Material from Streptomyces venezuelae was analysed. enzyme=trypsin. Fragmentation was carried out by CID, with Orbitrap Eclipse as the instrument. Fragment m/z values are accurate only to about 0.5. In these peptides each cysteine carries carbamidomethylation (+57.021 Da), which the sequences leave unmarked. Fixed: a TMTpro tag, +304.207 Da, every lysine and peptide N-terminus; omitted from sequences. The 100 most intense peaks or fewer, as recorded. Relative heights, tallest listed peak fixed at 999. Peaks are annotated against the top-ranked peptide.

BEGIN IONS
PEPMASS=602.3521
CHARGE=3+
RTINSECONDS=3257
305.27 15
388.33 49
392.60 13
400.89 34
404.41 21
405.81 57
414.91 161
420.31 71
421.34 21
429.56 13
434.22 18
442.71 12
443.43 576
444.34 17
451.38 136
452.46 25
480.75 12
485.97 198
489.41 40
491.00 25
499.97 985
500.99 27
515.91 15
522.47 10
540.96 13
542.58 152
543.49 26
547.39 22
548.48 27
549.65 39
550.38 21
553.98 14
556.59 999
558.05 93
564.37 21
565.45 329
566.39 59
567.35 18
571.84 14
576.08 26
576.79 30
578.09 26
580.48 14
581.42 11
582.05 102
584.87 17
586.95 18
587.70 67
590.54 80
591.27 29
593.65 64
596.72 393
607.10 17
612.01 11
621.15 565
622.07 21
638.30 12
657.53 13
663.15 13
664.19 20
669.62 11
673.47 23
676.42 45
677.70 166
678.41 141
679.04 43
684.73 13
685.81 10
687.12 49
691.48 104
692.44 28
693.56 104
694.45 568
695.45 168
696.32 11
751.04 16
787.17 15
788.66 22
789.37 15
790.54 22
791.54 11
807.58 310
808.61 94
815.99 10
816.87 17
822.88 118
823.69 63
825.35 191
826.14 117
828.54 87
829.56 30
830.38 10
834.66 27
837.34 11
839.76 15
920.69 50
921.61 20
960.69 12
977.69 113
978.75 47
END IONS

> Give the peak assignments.
- 451.38: y1 +K
- 565.45: y2 +N
- 694.45: y3 +E
- 807.58: y4 +I
- 920.69: y5 +L
- 977.69: y6 +G
- 489.41: y6^2
- 558.05: y7^2 +H
- 693.56: y10^2 +VAT
- 420.31: b1 +D
- 590.54: b3 +VA
- 691.48: b4 +T
- 828.54: b5 +H
- 414.91: b5^2
- 443.43: b6^2 +G
- 499.97: b7^2 +L
- 556.59: b8^2 +I
- 621.15: b9^2 +E
- 790.54: y4-17
- 673.47: b4-18
- 596.72: prec-18^3
- 421.34: b1 13C
- 452.46: y1 13C
- 566.39: y2 13C
- 692.44: b4 13C
- 695.45: y3 13C
- 791.54: y4-17 13C
- 808.61: y4 13C
- 829.56: b5 13C
- 921.61: y5 13C
- 978.75: y6 13C

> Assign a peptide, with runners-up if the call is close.
* DVATHGLIENK - secure, 99%

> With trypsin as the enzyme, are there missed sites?
No.

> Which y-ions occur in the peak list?
y1, y2, y3, y4, y5, y6, y7 and y10.

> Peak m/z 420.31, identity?
At m/z 420.31 the ion is b1, which denotes the first residue (D), charge 1+.

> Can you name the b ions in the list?
b1, b3, b4, b5, b6, b7, b8 and b9.